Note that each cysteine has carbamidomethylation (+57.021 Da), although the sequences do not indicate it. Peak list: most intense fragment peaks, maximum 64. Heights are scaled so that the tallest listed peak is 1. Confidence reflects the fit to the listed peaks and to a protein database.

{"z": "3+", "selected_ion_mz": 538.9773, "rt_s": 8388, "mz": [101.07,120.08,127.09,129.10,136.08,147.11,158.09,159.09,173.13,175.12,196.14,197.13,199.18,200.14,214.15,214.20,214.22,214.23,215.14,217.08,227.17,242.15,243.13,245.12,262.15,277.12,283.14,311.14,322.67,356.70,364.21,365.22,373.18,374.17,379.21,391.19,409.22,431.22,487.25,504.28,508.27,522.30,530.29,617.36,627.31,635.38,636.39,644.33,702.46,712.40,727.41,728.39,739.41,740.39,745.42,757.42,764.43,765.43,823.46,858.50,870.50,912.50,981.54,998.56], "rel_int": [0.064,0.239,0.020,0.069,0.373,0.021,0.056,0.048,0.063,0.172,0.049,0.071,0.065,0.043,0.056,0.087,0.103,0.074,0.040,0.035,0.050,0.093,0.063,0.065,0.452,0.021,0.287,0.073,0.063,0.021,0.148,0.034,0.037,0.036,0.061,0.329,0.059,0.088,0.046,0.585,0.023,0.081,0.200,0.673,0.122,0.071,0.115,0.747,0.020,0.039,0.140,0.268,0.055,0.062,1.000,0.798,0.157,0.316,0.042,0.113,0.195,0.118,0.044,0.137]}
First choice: KGSTGVNLLQLLESR, 99%
Chemical formula: C69H123N21O23
Matched intensity: 73%
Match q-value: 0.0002
Stretches of unproven order: K1-G5
Peak identities:
y6	745.42
b8	757.42
b7	644.33
y5	617.36
y4	504.28
y2	262.15
y3	391.19
y6-NH3	728.39
b6	530.29
b9	870.50
y1	175.12
y6-H2O 2+	364.21
y6-H2O	727.41
b10	998.56
b7-NH3	627.31
y7	858.50
internal LQ	242.15
b5	431.22
internal LL-CO	199.18
y2-NH3	245.12
imm Q	101.07
b7 2+	322.67
internal LE	243.13
b8-NH3	740.39
b8 2+	379.21
y1-NH3	158.09
internal LQ-CO	214.15
b8-H2O	739.41
internal LL	227.17
y4-NH3	487.25
b10-NH3	981.54
internal LE-CO	215.14
b14-NH3 2+	712.40
y3-H2O	373.18
y3-NH3	374.17
internal ES	217.08

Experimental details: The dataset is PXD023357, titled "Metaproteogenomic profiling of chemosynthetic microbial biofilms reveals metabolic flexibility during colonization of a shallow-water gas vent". Experimental condition: organism: microbial mat metagenome (Epsilon- and Gammaproteobacteria); material: filamentous microbial biofilm; setting: shallow-water marine gas vent, about 3 m depth; extract: total protein, Laemmli buffer and urea, in-gel trypsin digest; method: label-free nanoLC-MS/MS, C18, Q Exactive HF, data-dependent acquisition. The digestion used trypsin.